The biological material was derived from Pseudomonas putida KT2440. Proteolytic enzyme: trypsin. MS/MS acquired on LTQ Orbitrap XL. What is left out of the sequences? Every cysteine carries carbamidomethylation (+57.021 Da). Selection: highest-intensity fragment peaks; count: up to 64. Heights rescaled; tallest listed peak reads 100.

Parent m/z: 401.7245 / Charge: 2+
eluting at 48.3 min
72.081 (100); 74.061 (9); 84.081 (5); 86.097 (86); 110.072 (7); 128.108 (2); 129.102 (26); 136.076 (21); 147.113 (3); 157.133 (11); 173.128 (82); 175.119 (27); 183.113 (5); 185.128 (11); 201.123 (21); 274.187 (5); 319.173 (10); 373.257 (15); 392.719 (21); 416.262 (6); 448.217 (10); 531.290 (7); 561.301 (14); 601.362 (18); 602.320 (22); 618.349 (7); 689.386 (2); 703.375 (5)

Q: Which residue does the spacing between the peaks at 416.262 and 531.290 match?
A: The step is 115.028; aspartate (D) has residue mass 115.027 and matches it.

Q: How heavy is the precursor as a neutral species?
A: First m/z − 1.00728, then × 2: 801.434 Da.

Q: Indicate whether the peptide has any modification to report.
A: No modification to report.

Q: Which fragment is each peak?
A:
  72.081 imm V
  86.097 imm L/I
  173.128 a2
  175.119 y1
  602.320 y6
  392.719 precursor-H2O²⁺
  201.123 b2
  185.128 int. AL
  157.133 int. AL-CO
  74.061 imm T
  531.290 y5
  416.262 y4
  703.375 y7
  183.113 b2-H2O

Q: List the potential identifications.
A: VTADALGR
Chance of being right: 95%